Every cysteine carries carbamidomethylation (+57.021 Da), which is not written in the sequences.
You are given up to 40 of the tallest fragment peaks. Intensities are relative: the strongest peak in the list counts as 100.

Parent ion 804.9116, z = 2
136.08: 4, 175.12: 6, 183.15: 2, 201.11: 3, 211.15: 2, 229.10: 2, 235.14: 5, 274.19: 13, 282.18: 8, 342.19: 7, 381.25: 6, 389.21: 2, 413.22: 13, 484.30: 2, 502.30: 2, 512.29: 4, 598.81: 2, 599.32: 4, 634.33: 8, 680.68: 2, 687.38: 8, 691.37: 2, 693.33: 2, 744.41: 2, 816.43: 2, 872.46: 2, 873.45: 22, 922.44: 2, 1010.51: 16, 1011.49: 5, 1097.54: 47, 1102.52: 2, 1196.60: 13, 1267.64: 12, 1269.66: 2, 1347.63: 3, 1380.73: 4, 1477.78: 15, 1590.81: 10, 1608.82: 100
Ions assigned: 1608.82 prec+, 1097.54 y10+, 873.45 y8+, 1010.51 y9+, 1477.78 y14+, 1196.60 y11+, 413.22 b4+, 274.19 y2+, 1267.64 y12+, 634.33 y12++, 687.38 y6+, 282.18 int PIA, 342.19 b3+, 381.25 int PIAV, 175.12 y1+, 599.32 b6+, 512.29 b5+, 1380.73 y13+, 201.11 a2+, 229.10 b2+, 183.15 int PI-CO, 484.30 y4-H2O+, 502.30 y4+, 816.43 y7+, 598.81 y11++, 922.44 b9+, 211.15 int PI
Candidates:
* MPIAVSHGEGQVEVR - 0.99
Mods: none; Molecular formula: C68H113N21O22S; Precursor error: -0.2 ppm; Intensity explained: 88%; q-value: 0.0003; Precursor neutral mass: 1607.809 Da; Stretches of unproven order: G10-Q11, V12-E13

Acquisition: Taxonomy: Enterobacter cloacae. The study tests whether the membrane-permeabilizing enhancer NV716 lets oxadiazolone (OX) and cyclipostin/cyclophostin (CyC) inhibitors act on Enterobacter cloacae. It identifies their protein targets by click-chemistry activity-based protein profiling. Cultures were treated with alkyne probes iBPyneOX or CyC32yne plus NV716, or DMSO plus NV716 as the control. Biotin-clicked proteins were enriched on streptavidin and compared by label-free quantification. The sample: strain: ATCC 23355; material: cell lysate; extract: streptavidin enrichment of click-labelled proteins. Cleavage enzyme: trypsin. Instrument: Q Exactive Plus. Fragments with a clear isotope pattern were recalculated as singly charged ions.